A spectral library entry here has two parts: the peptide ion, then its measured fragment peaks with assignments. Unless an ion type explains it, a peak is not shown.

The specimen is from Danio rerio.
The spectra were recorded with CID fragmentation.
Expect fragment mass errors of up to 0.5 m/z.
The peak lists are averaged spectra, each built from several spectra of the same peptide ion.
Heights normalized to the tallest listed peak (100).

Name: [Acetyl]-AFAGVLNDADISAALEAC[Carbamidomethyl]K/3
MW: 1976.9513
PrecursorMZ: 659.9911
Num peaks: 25
261.00 12 b2
307.20 4 y2
332.20 20 b3
378.20 11 y3
389.20 30 b4
488.20 51 b5
507.40 25 y4
601.40 39 b6
602.40 15 b6 iso1
620.40 15 y5
632.40 7 y12 2+
635.40 14 b13-H2O 2+
680.00 17 b14 2+
689.40 78 y13 2+
691.40 18 y6
736.40 17 b15 2+
746.00 100 y14 2+
762.40 8 y7
795.40 21 y15 2+
801.00 9 b16 2+
824.00 65 y16 2+
836.40 10 b17 2+
849.40 9 y8
916.40 8 b18 2+
1129.60 7 b11
Estimated probability: 0.99

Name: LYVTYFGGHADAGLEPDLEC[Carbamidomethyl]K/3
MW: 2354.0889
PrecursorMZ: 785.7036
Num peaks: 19
381.20 9 y6 2+
622.40 6 b5-H2O
648.20 9 b12 2+
676.80 14 b13 2+
724.40 12 b14-H2O 2+
733.40 40 b14 2+
761.40 100 y6
762.40 54 y6 iso1
775.80 9 y15-H2O 2+
798.00 52 b15 2+
849.40 11 y16-H2O 2+
858.40 16 y16 2+
890.40 41 y7
891.60 18 y7 iso1
960.40 6 b18 2+
990.40 7 y18 2+
1025.00 7 b19 2+
1040.00 14 y19 2+
1594.60 7 b15
Estimated probability: 0.99

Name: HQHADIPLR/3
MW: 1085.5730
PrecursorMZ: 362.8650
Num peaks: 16
175.00 8 y1
237.60 9 b4 2+
288.20 6 y2
295.20 67 b5 2+
342.80 8 y6 2+ or b6-H2O 2+
351.80 20 b6 2+
357.20 11 precursor-H2O 3+
385.20 100 y3
403.20 8 b3
498.40 23 y4
499.40 7 y4 iso1
589.40 18 b5
590.40 6 b5 iso1
613.40 16 y5
614.40 5 y5 iso1
702.40 5 b6
Estimated probability: 0.99